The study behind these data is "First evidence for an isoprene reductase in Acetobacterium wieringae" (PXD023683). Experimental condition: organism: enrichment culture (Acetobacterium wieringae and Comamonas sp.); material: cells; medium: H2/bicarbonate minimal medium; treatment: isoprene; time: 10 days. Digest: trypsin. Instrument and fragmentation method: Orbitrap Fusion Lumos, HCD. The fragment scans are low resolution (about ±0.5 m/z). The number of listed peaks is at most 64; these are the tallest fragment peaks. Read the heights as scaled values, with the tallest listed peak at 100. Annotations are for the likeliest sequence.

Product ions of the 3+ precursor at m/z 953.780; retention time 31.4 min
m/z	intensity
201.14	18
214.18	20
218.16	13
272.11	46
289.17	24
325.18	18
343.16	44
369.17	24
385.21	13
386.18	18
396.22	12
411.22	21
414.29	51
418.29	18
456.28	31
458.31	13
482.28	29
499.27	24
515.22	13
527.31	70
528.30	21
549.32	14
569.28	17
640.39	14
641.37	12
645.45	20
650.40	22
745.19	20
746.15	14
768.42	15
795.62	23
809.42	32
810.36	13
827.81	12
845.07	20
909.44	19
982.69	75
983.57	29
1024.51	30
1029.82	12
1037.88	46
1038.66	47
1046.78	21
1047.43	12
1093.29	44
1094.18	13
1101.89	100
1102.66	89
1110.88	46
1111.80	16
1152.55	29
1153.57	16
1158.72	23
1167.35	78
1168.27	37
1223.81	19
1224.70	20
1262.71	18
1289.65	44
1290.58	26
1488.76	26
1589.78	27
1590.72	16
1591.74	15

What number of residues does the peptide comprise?
A total of 28 residues.

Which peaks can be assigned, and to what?
201.14 y2-NH3 | 214.18 b3 | 218.16 y2 | 289.17 y3 | 325.18 b4-H2O | 343.16 b4 | 396.22 b5-H2O | 414.29 b5 | 418.29 y4 | 527.31 b6 | 528.30 b6 13C | 549.32 y5 | 640.39 b7 | 645.45 y12(2+) | 650.40 y6 | 745.19 y14(2+) | 768.42 b8 | 795.62 y15(2+) | 845.07 y16(2+) | 909.44 y9 | 982.69 y19(2+) | 1024.51 y10 | 1046.78 y20(2+) | 1110.88 y21(2+) | 1152.55 y11 | 1167.35 y22(2+) | 1223.81 y23(2+) | 1289.65 y12 | 1290.58 y12 13C | 1488.76 y14 | 1589.78 y15 | 1590.72 y15 13C

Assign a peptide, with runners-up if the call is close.
AAAEALIQQGCDVTAQHQDSTATMEAAK (prob. 0.99)